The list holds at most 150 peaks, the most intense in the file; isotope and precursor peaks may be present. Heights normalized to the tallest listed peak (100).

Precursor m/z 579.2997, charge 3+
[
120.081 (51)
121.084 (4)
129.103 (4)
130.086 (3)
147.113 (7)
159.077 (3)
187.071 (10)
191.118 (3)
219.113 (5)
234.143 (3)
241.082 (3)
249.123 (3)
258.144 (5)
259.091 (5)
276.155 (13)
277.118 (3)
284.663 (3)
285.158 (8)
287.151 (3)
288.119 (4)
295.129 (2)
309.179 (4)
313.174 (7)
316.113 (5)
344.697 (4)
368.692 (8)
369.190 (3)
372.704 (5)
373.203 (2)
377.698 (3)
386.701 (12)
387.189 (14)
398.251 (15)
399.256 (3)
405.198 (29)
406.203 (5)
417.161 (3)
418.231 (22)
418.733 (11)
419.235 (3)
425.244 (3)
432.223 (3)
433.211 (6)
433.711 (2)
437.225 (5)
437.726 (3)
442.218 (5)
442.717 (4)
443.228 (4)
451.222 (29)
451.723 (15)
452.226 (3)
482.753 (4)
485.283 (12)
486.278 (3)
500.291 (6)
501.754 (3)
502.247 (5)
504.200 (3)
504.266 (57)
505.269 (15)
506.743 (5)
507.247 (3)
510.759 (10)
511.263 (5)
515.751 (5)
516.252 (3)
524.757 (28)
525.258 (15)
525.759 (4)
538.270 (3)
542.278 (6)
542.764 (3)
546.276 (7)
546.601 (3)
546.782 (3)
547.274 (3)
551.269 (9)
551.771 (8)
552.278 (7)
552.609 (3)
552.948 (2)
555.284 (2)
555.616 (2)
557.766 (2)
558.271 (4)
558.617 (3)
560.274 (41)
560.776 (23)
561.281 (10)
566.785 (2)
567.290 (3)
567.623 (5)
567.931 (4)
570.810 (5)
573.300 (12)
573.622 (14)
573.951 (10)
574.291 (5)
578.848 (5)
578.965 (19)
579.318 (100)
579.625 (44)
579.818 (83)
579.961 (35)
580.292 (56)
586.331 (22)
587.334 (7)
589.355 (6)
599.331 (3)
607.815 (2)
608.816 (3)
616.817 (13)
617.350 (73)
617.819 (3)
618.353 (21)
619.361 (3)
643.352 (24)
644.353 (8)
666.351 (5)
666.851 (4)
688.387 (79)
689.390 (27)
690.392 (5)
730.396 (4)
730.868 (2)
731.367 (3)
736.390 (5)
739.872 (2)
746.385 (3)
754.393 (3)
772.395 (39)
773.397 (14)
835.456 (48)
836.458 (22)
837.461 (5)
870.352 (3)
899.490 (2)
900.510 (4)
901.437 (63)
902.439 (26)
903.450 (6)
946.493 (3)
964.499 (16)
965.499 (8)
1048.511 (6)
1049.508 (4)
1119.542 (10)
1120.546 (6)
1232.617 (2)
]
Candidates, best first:
- RQLSTGEEFALVEEK - 0.99
Modifications: none
Calculated mass: 1734.8788 Da
Error: -0.9 ppm
Bond coverage: 12 of 14
Neutral mass: 1734.877 Da
Peak assignments: F immonium (120.081), F immonium M+1 (121.084), y1-H2O (129.103), y1-NH3 (130.086), y1 (147.113), int. TG (159.077), int. GE (187.071), b3-NH3++ (191.118), int. FA (219.113), b4-H2O++ (234.143), int. EE-H2O (241.082), int. EF-CO (249.123), y2-H2O (258.144), int. EE (259.091), y2 (276.155), int. EF (277.118), b5-H2O++ (284.663), b5-NH3++ (285.158), int. TGE (288.119), y5++ (309.179), b6-H2O++ (313.174), int. GEE (316.113), y6++ (344.697), b7-H2O++ (377.698), b7++ (386.701), y3-H2O (387.189), b3 (398.251), b3 M+1 (399.256), y3 (405.198), y3 M+1 (406.203), int. TGEE (417.161), y7++ (418.231), y7++ M+1 (418.733), y7++ M+2 (419.235), b8-H2O++ (442.218), b8-H2O++ M+1 (442.717), b8++ (451.222), b8++ M+1 (451.723), b8++ M+2 (452.226), y8++ (482.753), b4 (485.283), y4 (504.266), y4 M+1 (505.269), b9-H2O++ (515.751), b9-H2O++ M+1 (516.252), b9++ (524.757), b9++ M+1 (525.258), b9++ M+2 (525.759), y9-H2O++ (538.270), b10-H2O++ (551.269), b10-H2O++ M+1 (551.771), b10-H2O++ M+2 (552.278), b10++ (560.274), b10++ M+1 (560.776), b10++ M+2 (561.281), y10-H2O++ (566.785), y10-H2O++ M+1 (567.290), prec-H2O+++ (573.300), prec-NH3+++ (573.622), prec-NH3+++ M+1 (573.951), prec-NH3+++ M+2 (574.291), b5 (586.331), b5 M+1 (587.334), b11-H2O++ (607.815), b11++ (616.817), y5 (617.350), y5 M+1 (618.353), y5 M+2 (619.361), b6 (643.352), b6 M+1 (644.353), b12++ (666.351), b12++ M+1 (666.851), y6 (688.387), y6 M+1 (689.390), y6 M+2 (690.392), b13++ (730.868), b13++ M+1 (731.367), b7 (772.395), b7 M+1 (773.397), y7 (835.456), y7 M+1 (836.458), y7 M+2 (837.461), b8 (901.437), b8 M+1 (902.439), b8 M+2 (903.450), y8-H2O (946.493), y8 (964.499), y8 M+1 (965.499), b9 (1048.511), b9 M+1 (1049.508), b10 (1119.542), b10 M+1 (1120.546), b11 (1232.617)

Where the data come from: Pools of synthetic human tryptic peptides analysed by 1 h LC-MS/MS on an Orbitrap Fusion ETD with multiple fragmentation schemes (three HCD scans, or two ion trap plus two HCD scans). Experimental condition: run type: standard. Note that fragmentation was by HCD. The peptides are synthetic standards.